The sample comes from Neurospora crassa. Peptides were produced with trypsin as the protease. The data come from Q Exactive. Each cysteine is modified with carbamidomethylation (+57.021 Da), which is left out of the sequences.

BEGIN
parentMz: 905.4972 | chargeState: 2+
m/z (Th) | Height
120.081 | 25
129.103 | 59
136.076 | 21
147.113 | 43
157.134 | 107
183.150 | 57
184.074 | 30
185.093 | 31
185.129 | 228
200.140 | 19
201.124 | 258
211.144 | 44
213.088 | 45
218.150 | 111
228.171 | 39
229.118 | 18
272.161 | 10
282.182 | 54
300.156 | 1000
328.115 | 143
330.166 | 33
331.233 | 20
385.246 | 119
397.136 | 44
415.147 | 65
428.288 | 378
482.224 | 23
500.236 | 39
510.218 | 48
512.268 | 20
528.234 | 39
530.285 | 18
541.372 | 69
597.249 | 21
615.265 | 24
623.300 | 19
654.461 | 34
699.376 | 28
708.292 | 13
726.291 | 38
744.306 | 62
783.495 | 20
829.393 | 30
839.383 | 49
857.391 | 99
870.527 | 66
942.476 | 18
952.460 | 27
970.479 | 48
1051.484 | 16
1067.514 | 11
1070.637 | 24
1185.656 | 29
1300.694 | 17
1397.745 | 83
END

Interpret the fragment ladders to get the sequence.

The precursor is at m/z 905.4972, its charge is 2+, and its neutral mass is 1808.980 Da.

The y series is read from the C-terminus and starts from water plus a proton (19.018):
y1 147.113: +128.095 = K
y2 218.150: +71.037 = A
y3 331.233: +113.083 = L/I
y4 428.288: +97.055 = P
y5 541.372: +113.084 = L/I
y6 654.461: +113.089 = L/I
y7 783.495: +129.034 = E
y8 870.527: +87.032 = S
y10 1070.637: +200.110 = a gap that could be L/I + S, or T + V
y11 1185.656: +115.019 = D
y12 1300.694: +115.038 = D
y13 1397.745: +97.051 = P
Last y ion to MH+: 412.24 = an unassigned stretch

We read the b series from the N-terminus, starting from a proton (1.007):
b2 185.129: +184.122 = a gap that could be A + L/I
b3 300.156: +115.027 = D

Joining the ladders at b 300.156 and y 1397.745: 113.09 = L/I

Combined: (184.122 Da)DLPDD(200.110 Da)SELLPLAK. These steps give only the mass of each gap. I and L are not distinguished.

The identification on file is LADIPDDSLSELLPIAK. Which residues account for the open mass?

LA weighs 184.121, for the gap of 184.122.
SL weighs 200.116, for the gap of 200.110.
The peptide's calculated mass is 1808.977 Da.

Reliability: very strong
Peak assignments: 300.156 = b3; 428.288 = y4; 201.124 = y2-NH3; 185.129 = b2; 328.115 = PDD internal; 218.150 = y2; 157.134 = a2; 1397.745 = y13; 541.372 = y5; 870.527 = y8; 415.147 = PDDS internal; 129.103 = y1-H2O; 183.150 = IP-CO internal; 282.182 = PIA internal; 213.088 = PD internal; 211.144 = IP internal; 147.113 = y1; 654.461 = y6; 330.166 = LSE internal; 185.093 = PD-CO internal; 1185.656 = y11; 699.376 = y13^2+; 1070.637 = y10; 783.495 = y7; 331.233 = y3; 200.140 = y2-H2O; 229.118 = DI internal; 1300.694 = y12; 272.161 = a3